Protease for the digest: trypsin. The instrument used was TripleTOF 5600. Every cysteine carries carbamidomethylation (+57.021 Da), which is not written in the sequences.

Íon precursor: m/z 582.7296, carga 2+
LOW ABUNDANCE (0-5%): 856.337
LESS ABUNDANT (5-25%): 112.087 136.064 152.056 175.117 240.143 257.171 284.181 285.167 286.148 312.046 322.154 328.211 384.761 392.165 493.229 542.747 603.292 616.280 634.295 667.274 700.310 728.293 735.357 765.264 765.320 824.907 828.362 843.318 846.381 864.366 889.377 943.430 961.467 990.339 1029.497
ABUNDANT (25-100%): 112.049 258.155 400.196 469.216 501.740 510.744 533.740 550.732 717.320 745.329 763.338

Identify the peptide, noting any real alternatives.
RQDS[Phospho]FEM[Oxidation]R
Assignment confidence: confident, 99%

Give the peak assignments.
Imm-R-NH3 = 112.087 | y1+ = 175.117 | a2+ = 257.171 | y2-CH4SO+ = 258.155 | b2+ = 285.167 | y2+ = 322.154 | b3+ = 400.196 | b4-H3PO4+ = 469.216 | precursor-H3PO4++ = 533.740 | precursor-CH4SO++ = 550.732 | b5-H3PO4+ = 616.280 | b6-H3PO4+ = 745.329 | y5+ = 765.264 | b7+ = 990.339